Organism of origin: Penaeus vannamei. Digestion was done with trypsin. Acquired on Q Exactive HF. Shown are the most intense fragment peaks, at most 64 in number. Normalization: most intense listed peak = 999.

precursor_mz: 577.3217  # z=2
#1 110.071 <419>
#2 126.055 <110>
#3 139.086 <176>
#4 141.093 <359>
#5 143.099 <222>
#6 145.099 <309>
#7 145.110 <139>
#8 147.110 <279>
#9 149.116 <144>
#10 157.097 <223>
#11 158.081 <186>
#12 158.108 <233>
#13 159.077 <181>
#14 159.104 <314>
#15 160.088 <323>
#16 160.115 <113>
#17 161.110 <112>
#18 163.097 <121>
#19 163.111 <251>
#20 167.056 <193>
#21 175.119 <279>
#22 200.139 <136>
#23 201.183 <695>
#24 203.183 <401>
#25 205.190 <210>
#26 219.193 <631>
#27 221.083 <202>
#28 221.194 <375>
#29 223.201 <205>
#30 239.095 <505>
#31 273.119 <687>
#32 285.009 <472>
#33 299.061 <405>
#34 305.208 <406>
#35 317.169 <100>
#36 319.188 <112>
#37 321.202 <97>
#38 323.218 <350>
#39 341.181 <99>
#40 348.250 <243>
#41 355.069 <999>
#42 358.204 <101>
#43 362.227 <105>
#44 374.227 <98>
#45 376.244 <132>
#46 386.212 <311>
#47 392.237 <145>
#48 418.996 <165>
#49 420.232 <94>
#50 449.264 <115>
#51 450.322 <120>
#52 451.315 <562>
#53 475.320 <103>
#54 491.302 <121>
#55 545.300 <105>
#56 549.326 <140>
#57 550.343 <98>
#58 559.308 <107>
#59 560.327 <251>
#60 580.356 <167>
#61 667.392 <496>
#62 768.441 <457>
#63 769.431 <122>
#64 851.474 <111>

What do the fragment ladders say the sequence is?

The 2+ precursor at m/z 577.3217 corresponds to a neutral mass of 1152.629 Da.

y series | from C-terminus | start H2O + H+ (19.018):
y1 451.315: +432.297 = K(+304.21)
y2 580.356: +129.041 = E
y3 667.392: +87.036 = S
y4 768.441: +101.049 = T
MH+ minus the last y ion: 385.20 = a stretch that the mass alone does not identify

In the b series, reading runs from the N-terminus and begins at a proton (1.007):
b2 159.077: +158.070 = a gap, perhaps A + S, or G + T
b3 273.119: +114.042 = N

Given the precursor mass, the b ion at 273.119 and the y ion at 768.441 break bonds that are 113.08 apart: L/I

Result: [158.070 Da]NLTSEK(itraq8), incomplete where a mass is shown. I and L are not distinguished.

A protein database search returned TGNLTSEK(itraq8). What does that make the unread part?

158.070: TG, 158.069 by calculation
Peptide mass: 1152.629 Da (calculated).

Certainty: firm
Ions assigned:
273.119  b3
451.315  y1
667.392  y3
768.441  y4
159.077  b2
580.356  y2